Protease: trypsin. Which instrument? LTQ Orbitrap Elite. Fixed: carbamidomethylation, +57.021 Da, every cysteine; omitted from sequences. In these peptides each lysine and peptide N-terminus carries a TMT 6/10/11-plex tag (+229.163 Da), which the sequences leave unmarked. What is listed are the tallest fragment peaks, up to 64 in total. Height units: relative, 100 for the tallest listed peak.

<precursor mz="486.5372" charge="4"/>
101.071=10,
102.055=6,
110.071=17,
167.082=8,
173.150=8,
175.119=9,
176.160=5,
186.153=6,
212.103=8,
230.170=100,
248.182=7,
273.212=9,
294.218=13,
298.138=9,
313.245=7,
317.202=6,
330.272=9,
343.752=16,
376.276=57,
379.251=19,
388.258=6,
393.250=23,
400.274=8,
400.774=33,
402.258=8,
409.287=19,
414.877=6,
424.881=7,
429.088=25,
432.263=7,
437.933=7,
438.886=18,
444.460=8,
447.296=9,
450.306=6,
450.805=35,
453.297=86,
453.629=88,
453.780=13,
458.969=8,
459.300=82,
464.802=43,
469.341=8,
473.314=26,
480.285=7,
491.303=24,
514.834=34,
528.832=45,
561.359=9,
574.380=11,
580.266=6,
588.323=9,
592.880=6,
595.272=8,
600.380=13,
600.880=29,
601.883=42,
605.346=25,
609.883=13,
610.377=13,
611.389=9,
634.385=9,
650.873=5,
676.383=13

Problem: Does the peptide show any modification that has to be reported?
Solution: None to report.

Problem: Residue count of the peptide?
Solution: 11 amino acid residues.

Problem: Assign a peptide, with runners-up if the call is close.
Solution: KVNQQPNANDK (very strong, 99%)

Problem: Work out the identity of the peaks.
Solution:
whole tag 230.17
y1 376.28
b5(2+) 528.83
b4(2+) 464.80
b3(2+) 400.77
y3 605.35
y2 491.30
b2(2+) 343.75
y4 676.38
b1(2+) 294.22
imm. Q 101.07
b7(2+) 634.39
y3-NH3 588.32

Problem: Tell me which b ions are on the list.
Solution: b1, b2, b3, b4, b5 and b7.